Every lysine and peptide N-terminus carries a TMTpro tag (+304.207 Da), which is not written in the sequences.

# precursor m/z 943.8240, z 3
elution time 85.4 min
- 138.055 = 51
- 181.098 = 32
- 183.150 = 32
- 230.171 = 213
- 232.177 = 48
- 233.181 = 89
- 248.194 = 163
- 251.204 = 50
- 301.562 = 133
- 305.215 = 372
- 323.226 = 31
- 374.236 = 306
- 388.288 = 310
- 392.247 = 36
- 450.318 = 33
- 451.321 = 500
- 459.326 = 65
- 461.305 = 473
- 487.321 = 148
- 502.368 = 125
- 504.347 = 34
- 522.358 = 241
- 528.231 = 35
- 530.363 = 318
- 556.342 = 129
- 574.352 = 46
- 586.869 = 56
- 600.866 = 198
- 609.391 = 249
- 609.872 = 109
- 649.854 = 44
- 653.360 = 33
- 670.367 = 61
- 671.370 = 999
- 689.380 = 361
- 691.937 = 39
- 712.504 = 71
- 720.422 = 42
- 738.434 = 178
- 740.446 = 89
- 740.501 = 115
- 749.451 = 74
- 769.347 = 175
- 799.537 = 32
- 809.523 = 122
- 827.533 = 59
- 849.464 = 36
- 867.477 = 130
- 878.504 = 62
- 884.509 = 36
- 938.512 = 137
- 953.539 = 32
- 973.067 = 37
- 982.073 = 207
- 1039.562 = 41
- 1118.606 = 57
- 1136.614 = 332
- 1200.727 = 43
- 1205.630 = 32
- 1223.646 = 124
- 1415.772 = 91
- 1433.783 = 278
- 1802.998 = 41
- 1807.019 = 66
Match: S[Phospho]LSDPKPLS[Phospho]PTAEESAK
Confidence in the match: likely, 80%
Also possible: SLS[Phospho]DPKPLS[Phospho]PTAEESAK (unlikely, 15%)
The peaks do not settle the modification site.
From protein: Protein bassoon (Bsn, O88737) | Residues: 2858-2874 | Species: Mus musculus
Ions assigned, taking the likeliest candidate: 305.215: cleaved tag, 451.321: y_1, 487.321: b_2-H3PO4, 504.347: y_2-H2O, 522.358: y_2, 528.231: int. PTAEE, 574.352: b_3-H3PO4, 609.391: y_3, 609.872: b_6-H3PO4++, 649.854: b_6-H2O++, 689.380: b_4-H3PO4, 720.422: y_4-H2O, 738.434: y_4, 740.501: int. PKPL, 769.347: b_4-H2O, 849.464: y_5-H2O, 867.477: y_5, 938.512: y_6, 973.067: y_13-H3PO4++, 1039.562: y_7, 1118.606: y_8-H2O, 1136.614: y_8, 1205.630: y_9-H3PO4, 1415.772: y_11-H3PO4

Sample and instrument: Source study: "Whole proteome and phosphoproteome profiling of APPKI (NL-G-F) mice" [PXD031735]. The sample was prepared from Mus musculus. Conditions of this sample: material: brain. For digestion, trypsin was used. Peptides were fragmented with HCD and the spectra were recorded on Q Exactive HF.